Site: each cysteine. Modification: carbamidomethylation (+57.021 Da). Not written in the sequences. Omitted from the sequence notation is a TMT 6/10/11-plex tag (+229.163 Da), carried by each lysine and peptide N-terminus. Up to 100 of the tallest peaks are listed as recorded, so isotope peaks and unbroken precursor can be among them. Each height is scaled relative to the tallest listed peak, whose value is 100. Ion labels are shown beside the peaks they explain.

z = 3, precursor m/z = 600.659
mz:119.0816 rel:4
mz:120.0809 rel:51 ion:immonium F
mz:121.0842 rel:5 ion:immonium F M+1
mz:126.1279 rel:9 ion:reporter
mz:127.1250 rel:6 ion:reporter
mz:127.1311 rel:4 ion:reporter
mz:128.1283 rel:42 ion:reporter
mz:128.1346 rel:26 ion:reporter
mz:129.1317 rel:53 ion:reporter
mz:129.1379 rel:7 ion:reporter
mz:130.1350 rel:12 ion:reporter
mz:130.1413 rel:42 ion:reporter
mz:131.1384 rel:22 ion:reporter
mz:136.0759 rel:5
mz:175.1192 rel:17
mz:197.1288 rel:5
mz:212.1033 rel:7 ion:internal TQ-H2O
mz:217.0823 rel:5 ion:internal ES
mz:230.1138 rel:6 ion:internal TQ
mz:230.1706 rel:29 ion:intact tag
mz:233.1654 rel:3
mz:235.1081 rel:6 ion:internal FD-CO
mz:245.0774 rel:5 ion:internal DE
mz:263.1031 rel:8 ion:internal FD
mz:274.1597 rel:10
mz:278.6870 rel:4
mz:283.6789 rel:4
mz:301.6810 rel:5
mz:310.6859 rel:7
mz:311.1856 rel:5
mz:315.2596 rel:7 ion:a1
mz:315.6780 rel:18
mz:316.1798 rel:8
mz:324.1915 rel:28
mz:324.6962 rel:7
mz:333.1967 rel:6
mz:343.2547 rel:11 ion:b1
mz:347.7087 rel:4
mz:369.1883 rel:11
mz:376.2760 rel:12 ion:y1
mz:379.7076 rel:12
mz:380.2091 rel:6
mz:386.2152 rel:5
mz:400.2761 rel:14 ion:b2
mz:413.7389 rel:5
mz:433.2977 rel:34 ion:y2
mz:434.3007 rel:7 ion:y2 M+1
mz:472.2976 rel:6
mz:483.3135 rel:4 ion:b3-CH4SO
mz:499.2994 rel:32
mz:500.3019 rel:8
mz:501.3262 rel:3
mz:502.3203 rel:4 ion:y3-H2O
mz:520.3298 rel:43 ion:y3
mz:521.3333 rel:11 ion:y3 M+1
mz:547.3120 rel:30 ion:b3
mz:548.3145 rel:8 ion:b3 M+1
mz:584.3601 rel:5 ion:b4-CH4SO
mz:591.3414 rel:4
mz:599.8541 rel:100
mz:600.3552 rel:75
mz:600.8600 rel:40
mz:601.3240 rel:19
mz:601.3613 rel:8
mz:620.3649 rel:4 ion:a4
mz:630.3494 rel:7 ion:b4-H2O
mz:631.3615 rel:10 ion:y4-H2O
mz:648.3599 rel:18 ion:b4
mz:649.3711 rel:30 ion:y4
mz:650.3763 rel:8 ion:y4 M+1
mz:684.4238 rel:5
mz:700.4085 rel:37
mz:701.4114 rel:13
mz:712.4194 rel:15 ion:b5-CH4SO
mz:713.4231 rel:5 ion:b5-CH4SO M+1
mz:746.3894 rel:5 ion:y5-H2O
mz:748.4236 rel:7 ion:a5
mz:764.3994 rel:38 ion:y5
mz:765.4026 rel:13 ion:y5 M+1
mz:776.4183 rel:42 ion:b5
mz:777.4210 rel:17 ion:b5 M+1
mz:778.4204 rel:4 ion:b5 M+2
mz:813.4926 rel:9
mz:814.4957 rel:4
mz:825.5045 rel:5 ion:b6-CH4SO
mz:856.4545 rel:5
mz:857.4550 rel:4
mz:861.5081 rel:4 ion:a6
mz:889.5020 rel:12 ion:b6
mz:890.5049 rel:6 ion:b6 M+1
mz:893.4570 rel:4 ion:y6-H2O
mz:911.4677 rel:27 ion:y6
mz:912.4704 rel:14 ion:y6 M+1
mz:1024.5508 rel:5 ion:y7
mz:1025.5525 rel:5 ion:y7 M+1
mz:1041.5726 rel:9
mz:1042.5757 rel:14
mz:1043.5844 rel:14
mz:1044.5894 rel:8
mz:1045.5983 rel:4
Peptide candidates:
1) LGM[Oxidation]TQIFDESGK: 0.99
Chemical formula: C73[13C]8H132N16[15N]2O25S | Theoretical neutral mass: 1798.9541 Da | Explained intensity: 58% | Bond coverage: 11 of 11 | Protein match: Large ribosomal subunit protein uL3 (rplC, Q31L07) | Location: 10-21 | Organism: Synechococcus elongatus | Order not fixed by the main ion series: none
Apparently also in the isolation window: IEIDIPNR, charge 2, m/z 599.85; its peaks: 175.1192 = y1, 386.2152 = y3, 472.2976 = b2, 499.2994 = y4, 700.4085 = b4, 813.4926 = b5, 856.4545 = y7

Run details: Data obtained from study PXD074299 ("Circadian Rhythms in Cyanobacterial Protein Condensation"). Sample: Synechococcus elongatus PCC 7942 = FACHB-805. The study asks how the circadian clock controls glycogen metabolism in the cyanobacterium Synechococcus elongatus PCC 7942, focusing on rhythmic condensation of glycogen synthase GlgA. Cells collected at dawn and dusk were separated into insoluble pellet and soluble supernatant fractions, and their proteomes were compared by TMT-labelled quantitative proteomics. The sample: strain: PCC 7942; time: dawn; extract: soluble supernatant fraction. The enzyme used for digestion was trypsin. Setup: Orbitrap Fusion Lumos, HCD.